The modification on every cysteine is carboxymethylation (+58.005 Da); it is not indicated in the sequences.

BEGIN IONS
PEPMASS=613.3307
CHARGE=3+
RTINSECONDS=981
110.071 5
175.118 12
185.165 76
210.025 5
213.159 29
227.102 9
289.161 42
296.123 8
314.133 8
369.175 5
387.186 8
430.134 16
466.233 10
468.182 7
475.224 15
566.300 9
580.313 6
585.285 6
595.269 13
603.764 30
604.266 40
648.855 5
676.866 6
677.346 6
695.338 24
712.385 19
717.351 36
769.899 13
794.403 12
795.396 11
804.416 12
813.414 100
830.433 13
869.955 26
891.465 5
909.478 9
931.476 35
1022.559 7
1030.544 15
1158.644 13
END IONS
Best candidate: VLSDAGHKVTILEADNR
Probability: 99%
Modified residues: none | Precursor error: +0.5 ppm | Intensity explained: 71% | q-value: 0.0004 | Source protein: L-amino-acid oxidase (IL4I1, Q96RQ9) | Location: 77-93 | Taxon: Homo sapiens | Observed mass: 1836.970 Da
Labelled peaks: 110.07 -> imm H, 175.12 -> y1, 185.17 -> a2, 213.16 -> b2, 289.16 -> y2, 387.19 -> internal LSDA, 475.22 -> y4, 604.27 -> y5, 676.87 -> y12++, 712.39 -> y13++, 717.35 -> y6, 769.90 -> y14++, 804.42 -> y15-H2O++, 813.41 -> y15++, 830.43 -> y7, 869.96 -> y16++, 931.48 -> y8, 1030.54 -> y9, 1158.64 -> y10

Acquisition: The sample is from Homo sapiens. Conditions of this sample: material: sperm; extract: acid-extracted protamines, gel bands of protamine 1 and 2. Proteolysis: trypsin. MS instrument: Orbitrap Fusion Lumos.